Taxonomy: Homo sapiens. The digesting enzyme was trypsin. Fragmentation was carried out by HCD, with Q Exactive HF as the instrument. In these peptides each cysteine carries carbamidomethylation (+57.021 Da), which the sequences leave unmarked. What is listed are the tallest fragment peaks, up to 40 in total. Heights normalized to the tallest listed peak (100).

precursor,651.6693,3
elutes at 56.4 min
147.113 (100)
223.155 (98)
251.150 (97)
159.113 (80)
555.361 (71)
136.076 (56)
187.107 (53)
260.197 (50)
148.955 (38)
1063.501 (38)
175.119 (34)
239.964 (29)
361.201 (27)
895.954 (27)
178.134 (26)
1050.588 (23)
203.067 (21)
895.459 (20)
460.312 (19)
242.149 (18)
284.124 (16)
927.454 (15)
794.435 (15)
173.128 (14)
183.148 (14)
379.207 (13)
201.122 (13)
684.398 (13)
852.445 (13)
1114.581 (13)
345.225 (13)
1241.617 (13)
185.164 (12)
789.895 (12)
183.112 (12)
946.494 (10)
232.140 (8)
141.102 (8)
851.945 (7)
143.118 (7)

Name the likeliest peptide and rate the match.
VSDSFFRPSVM[Oxidation]EPILGR (almost certain)

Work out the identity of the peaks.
{"159.11": "a_2", "555.36": "y_5", "187.11": "b_2", "175.12": "y_1", "895.95": "y_16-CH4SO++ M+1", "1050.59": "y_10-CH4SO", "895.46": "y_16-CH4SO++", "284.12": "b_3-H2O", "927.45": "y_16++", "684.40": "y_6", "1114.58": "y_10", "345.23": "y_3", "232.14": "y_2"}

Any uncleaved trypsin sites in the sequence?
None.

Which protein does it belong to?
Perilipin-1 (PLIN1, O60240), residues 496 to 512.

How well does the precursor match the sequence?
m/z (calc) = 651.6681; error = +1.8 ppm.